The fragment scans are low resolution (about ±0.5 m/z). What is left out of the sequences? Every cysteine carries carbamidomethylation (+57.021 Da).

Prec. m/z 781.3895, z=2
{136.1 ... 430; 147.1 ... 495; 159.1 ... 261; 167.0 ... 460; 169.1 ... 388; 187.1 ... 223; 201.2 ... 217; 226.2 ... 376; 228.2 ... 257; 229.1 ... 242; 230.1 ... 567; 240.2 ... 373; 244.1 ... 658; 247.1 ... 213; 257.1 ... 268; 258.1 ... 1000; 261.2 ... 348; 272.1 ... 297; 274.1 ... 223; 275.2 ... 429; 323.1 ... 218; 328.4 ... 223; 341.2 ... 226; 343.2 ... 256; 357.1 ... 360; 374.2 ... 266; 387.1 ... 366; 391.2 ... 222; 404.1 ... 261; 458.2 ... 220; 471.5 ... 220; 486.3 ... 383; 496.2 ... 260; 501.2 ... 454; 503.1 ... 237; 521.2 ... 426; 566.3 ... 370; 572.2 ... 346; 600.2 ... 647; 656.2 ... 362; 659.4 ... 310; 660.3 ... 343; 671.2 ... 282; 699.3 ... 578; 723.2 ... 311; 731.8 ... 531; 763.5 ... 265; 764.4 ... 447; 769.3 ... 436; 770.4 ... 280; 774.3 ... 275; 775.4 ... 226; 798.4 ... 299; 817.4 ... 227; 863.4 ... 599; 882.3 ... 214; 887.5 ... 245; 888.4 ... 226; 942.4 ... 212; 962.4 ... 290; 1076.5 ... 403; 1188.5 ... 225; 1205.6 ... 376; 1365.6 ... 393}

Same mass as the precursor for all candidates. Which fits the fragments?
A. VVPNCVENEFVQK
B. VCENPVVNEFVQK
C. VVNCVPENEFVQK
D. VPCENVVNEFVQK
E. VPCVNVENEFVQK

D
b and y ions matched: 8 for A, 13 for B, 10 for C, 17 for D and 11 for E.

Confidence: confident, 99%
Marked peaks: 147.1 -> y1; 169.1 -> a2; 257.1 -> y2-18; 275.2 -> y2; 357.1 -> b3; 374.2 -> y3; 458.2 -> a4; 486.3 -> b4; 521.2 -> y4; 600.2 -> b5; 671.2 -> a6; 699.3 -> b6; 731.8 -> y12^2; 764.4 -> y6; 798.4 -> b7; 863.4 -> y7; 962.4 -> y8; 1076.5 -> y9; 1188.5 -> b10; 1205.6 -> y10; 1365.6 -> y11